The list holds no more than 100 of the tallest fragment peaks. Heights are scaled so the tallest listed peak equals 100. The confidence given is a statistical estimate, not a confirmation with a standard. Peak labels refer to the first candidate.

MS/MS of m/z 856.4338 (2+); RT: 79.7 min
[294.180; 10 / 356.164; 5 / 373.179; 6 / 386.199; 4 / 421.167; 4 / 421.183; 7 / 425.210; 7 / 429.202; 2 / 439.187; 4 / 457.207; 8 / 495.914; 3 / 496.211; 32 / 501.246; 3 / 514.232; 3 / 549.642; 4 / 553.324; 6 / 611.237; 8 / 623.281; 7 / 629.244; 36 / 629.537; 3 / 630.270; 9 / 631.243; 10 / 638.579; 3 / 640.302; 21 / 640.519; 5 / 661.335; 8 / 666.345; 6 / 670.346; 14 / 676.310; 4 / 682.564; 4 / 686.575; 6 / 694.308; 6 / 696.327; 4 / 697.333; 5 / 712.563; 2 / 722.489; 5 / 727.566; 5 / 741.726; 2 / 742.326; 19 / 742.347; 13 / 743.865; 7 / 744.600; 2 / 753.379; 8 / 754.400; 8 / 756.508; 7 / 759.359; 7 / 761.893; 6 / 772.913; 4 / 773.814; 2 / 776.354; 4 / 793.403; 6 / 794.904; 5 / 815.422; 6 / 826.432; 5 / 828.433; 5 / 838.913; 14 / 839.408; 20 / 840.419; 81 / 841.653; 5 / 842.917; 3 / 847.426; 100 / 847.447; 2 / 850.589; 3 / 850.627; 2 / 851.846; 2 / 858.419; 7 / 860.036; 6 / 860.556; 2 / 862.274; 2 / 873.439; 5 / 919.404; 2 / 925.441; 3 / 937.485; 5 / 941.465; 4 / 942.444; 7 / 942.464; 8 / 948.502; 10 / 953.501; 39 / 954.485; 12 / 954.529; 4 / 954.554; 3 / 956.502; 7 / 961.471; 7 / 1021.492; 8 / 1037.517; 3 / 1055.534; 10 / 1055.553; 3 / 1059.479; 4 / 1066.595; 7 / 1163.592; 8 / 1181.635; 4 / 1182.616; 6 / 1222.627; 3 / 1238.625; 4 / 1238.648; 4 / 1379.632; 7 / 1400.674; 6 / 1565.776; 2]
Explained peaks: 294.180 [y2 +FK], 640.302 [y5 +SQM], 840.419 [y7 +SL], 953.501 [y8 +L], 1066.595 [y9 +L], 1181.635 [y10 +D], 1238.648 [y11 +G], 670.346 [y12^2+ +T], 759.359 [b7], 1565.776 [b14], 623.281 [y5-17], 1163.592 [y10-18], 661.335 [y12-18^2+], 356.164 [b3-17], 457.207 [b4-17], 514.232 [b5-17], 629.244 [b6-17], 742.347 [b7-17], 941.465 [b9-18], 942.464 [b9-17], 1055.534 [b10-17], 1400.674 [b13-18], 847.426 [prec-18^2+], 421.167 [int FTGD]
What it could be:
1. QPFTGDLLSLSQMFK - confident
Monoisotopic mass: 1710.8651 Da
Precursor error: -7.0 ppm
Backbone bonds with an ion: 9 of 14
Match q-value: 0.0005
Measured neutral mass: 1710.853 Da

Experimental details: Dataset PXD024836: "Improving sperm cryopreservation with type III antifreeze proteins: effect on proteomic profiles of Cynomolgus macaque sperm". Experimental condition: organism: Macaca fascicularis; material: sperm. Proteins were proteolysed with trypsin. Spectra were acquired on timsTOF Pro.